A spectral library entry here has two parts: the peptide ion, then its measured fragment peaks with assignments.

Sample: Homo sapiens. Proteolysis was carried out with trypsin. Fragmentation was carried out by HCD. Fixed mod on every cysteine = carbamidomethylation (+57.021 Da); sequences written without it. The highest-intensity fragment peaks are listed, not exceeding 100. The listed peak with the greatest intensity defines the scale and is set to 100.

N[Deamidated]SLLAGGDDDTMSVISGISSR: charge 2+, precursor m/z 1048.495
173.130|4% <int. SL-CO>
175.119|20% <y1>
183.149|4%
184.058|4%
185.128|4% <int. LA>
199.180|5% <int. LL-CO>
201.123|6% <int. SL>
203.065|10% <b2>
211.144|8%
212.102|8%
213.086|4%
227.174|9% <int. LL>
229.118|4%
230.113|4%
240.099|4%
241.081|5%
242.076|4%
253.283|4%
270.143|6%
271.128|5%
283.141|10%
288.155|5% <a3>
298.139|53% <b3-H2O>
314.138|4%
316.149|47% <b3>
326.172|5%
330.068|5%
342.127|20%
342.165|7%
349.182|41% <y3>
383.231|8%
401.238|17% <a4>
429.232|20% <b4>
444.213|7%
454.265|6%
472.277|20% <a5>
482.259|6% <b5-H2O>
500.270|22% <b5>
519.284|24% <y5>
552.270|5%
606.318|80% <y6>
719.400|56% <y7>
818.477|9% <y8>
821.903|7%
836.390|7%
870.880|32%
905.507|33% <y9>
928.439|6%
985.409|6%
1036.523|23%
1037.552|11%
1038.542|8%
1042.478|6%
1061.475|10%
1123.552|8%
1124.518|7%
1137.585|21% <y11>
1222.603|10%
1252.625|11% <y12>
1309.653|8%
1367.644|29% <y13>
1368.666|7%
1482.669|18% <y14>
1483.696|7%
1524.766|7%
1539.682|28% <y15>
1540.708|33%
1596.717|100% <y16>
1667.759|92% <y17>
1740.755|9%
1944.905|8%
Assignment confidence: almost certain, 99%

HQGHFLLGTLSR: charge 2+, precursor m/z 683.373
110.072|100% <H immonium>
112.322|1%
116.071|2%
120.081|1% <F immonium>
122.072|2%
123.056|2%
129.103|2%
133.087|2%
138.067|2%
149.045|2%
155.093|46%
158.093|4% <y1-NH3>
167.689|1%
168.078|2%
175.107|2%
175.119|19% <y1>
176.082|4%
195.088|8% <int. GH>
201.124|2% <int. LS>
208.387|2%
220.119|4%
221.085|3%
221.103|17%
225.043|3%
239.096|3%
245.124|3% <y2-NH3>
248.114|26% <b2-H2O>
249.098|73% <b2-NH3>
254.148|2%
257.140|4% <int. HF-CO>
262.152|3% <y2>
266.125|63% <b2>
266.154|2%
278.124|3%
284.009|3%
285.135|9% <int. HF>
287.125|12%
288.109|19%
305.136|24% <b3-H2O>
305.991|5%
306.120|11% <b3-NH3>
323.147|14% <b3>
341.020|4%
342.157|10% <int. GHF>
351.141|4%
355.071|9%
359.029|20%
380.209|2%
392.400|2%
397.171|2%
425.194|4%
429.090|11%
432.212|9% <a4>
449.294|4%
453.188|10%
455.241|3% <int. GHFL>
460.206|7% <b4>
470.217|2% <int. QGHF>
476.282|3% <y4>
515.293|2% <y5-H2O>
522.303|4% <y9++>
533.306|38% <y5>
538.278|3%
566.277|7%
568.326|3%
579.281|3% <a5>
605.834|3% <y11-H2O++>
606.339|4% <y11-H2O++ isotope>
607.274|8% <b5>
646.390|39% <y6>
657.337|3%
665.857|11%
666.353|12%
685.330|2%
720.363|9% <b6>
738.027|2%
759.473|52% <y7>
833.434|3% <b7>
906.544|34% <y8>
1043.594|23% <y9>
1083.611|3%
1100.622|77% <y10>
1113.905|3%
1154.951|3%
1211.656|3% <y11-NH3>
1228.673|17% <y11>
1239.651|3%
Assignment confidence: almost certain, 99%

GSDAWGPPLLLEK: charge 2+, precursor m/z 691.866
101.072|8%
102.055|7% <E immonium>
110.071|5%
111.044|26%
117.067|4% <a2>
117.104|4%
120.081|22%
125.060|9%
127.050|39% <b2-H2O>
127.087|21% <int. GP-CO>
129.067|5%
129.102|35% <y1-H2O>
130.065|22%
130.087|15% <y1-NH3>
131.070|8%
131.141|4%
132.081|17%
133.086|88%
134.852|4%
136.075|9%
145.061|21% <b2>
147.113|31% <y1>
155.070|28%
155.082|21% <int. GP>
159.077|7% <int. DA-CO>
159.091|88% <W immonium>
170.060|8%
173.129|41%
175.119|5%
177.111|18%
183.149|10% <int. PL-CO>
185.055|8%
187.072|9% <int. DA>
187.087|18%
196.073|5%
199.179|5%
205.608|4%
211.144|23% <int. PL>
212.139|16%
215.138|5%
230.130|7% <int. AW-CO>
242.077|100% <b3-H2O>
252.134|20% <int. GPP>
257.930|5%
258.123|16% <int. AW>
258.146|16% <y2-H2O>
260.087|85% <b3>
269.160|4%
276.156|10% <y2>
285.119|6%
286.101|5%
287.148|7%
303.130|35% <a4>
308.197|42% <int. PPL>
313.114|7% <b4-H2O>
321.064|4%
324.229|19% <int. PLL>
331.124|24% <b4>
337.222|21%
365.218|29% <int. GPPL>
383.135|6%
389.239|24% <y3>
401.145|20%
405.260|7% <y7++>
421.280|29% <int. PPLL>
431.172|6%
431.230|5%
444.193|9%
450.305|9%
471.196|10%
472.184|16%
478.304|41%
489.209|17% <a5>
501.210|6%
502.322|25% <y4>
514.635|4%
517.206|7% <b5>
534.363|18% <int. PPLLL>
560.229|7%
563.396|5%
591.385|34%
663.409|17% <int. PPLLLE>
664.394|6%
681.419|5%
712.458|35% <y6>
720.431|8%
809.515|92% <y7>
866.382|7%
866.535|84% <y8>
1052.605|21% <y9>
1053.623|9%
Assignment confidence: almost certain, 99%

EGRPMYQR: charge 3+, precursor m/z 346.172
101.072|1% <Q immonium>
110.072|2%
112.088|3% <R-NH3 immonium>
115.087|1%
116.071|3%
119.050|4%
120.081|5%
129.066|2%
129.103|4%
130.087|2%
136.076|56% <Y immonium>
141.103|3%
147.044|2%
147.113|3%
157.109|2% <y1-H2O>
158.093|2% <y1-NH3>
175.119|20% <y1>
197.614|7%
210.461|8%
211.611|5% <b4-H2O++>
232.112|6%
233.624|4% <y3++>
239.133|14%
240.099|2%
256.178|2%
258.157|1%
268.141|3%
269.126|2%
285.167|3% <y2-H2O>
286.151|19% <y2-NH3>
292.129|2% <int. YQ>
297.167|3%
303.178|44% <y2>
304.301|1%
318.489|1%
322.154|2%
324.168|8%
325.163|100% <b3-H2O>
337.176|2%
371.205|2%
409.186|6%
422.215|21% <b4-H2O>
425.720|2% <y6++>
431.204|3%
449.216|6% <y3-NH3>
454.232|11% <y7++>
465.258|5%
466.242|68% <y3>
468.699|2%
476.227|2%
482.762|3%
483.267|5%
486.232|6%
511.779|2%
525.262|16%
553.256|45% <b5-H2O>
555.252|1%
597.283|11% <y4>
611.292|4%
633.302|2%
650.325|3%
676.291|2%
688.325|2%
694.334|2% <y5>
716.318|2% <b6-H2O>
Assignment confidence: almost certain, 99%

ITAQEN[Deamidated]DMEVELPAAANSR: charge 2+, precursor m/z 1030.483
142.122|1%
173.092|2% <int. TA>
175.119|4% <y1>
187.144|6% <a2>
197.128|10% <b2-H2O>
200.102|9% <int. AQ>
201.122|1%
215.138|13% <b2>
237.133|1%
241.081|1%
245.124|1% <y2-NH3>
258.107|5% <int. QE>
262.150|51% <y2>
268.164|10% <b3-H2O>
285.118|1%
301.150|7% <int. TAQ>
303.201|7%
312.119|1%
329.143|6% <int. AQE>
350.218|2%
359.163|1% <y3-NH3>
360.101|2% <int. EN[Deamidated]D>
360.156|1% <int. MEV>
376.192|7% <y3>
377.176|9%
386.237|1% <a4>
397.134|2%
414.233|8% <b4>
430.195|8% <int. TAQE>
431.193|1%
447.231|11% <y4>
448.216|5%
470.151|2%
471.137|4%
473.133|2%
490.157|2%
491.142|2% <int. EN[Deamidated]DM>
515.285|1% <a5>
518.266|9% <y5>
519.255|5%
525.268|1% <b5-H2O>
528.188|1%
541.187|1%
543.278|7% <b5>
584.161|2%
589.302|4% <y6>
590.206|1%
590.292|2%
602.177|4%
620.187|2%
641.259|1%
669.333|3% <y7-NH3>
686.356|100% <y7>
687.346|73%
719.254|3%
730.247|1%
731.224|2%
755.321|4% <b7-H2O>
772.341|2%
773.335|5% <b7>
783.280|1%
784.272|1%
799.442|23% <y8>
799.577|1%
800.431|22%
816.330|1%
819.291|1%
820.386|2%
824.382|1%
830.287|2%
832.340|1%
869.334|1%
878.891|6% <y16-H2O++>
886.365|2% <b8-H2O>
902.318|1%
904.372|4% <b8>
911.448|1% <y9-NH3>
915.395|2%
928.482|29% <y9>
939.448|1%
1001.386|1%
1015.408|4% <b9-H2O>
1027.551|25% <y10>
1028.545|27% <y10 isotope>
1032.419|4%
1033.415|4% <b9>
1114.460|2% <b10-H2O>
1132.477|2% <b10>
1156.593|18% <y11>
1260.526|1%
1261.534|5% <b11>
1287.632|19% <y12>
1356.572|1%
1402.666|7% <y13>
1403.653|10%
1500.671|4% <y14-NH3>
1517.684|34% <y14>
1628.703|6% <y15-H2O>
1646.736|21% <y15>
1757.755|2% <y16-NH3>
Assignment confidence: almost certain, 99%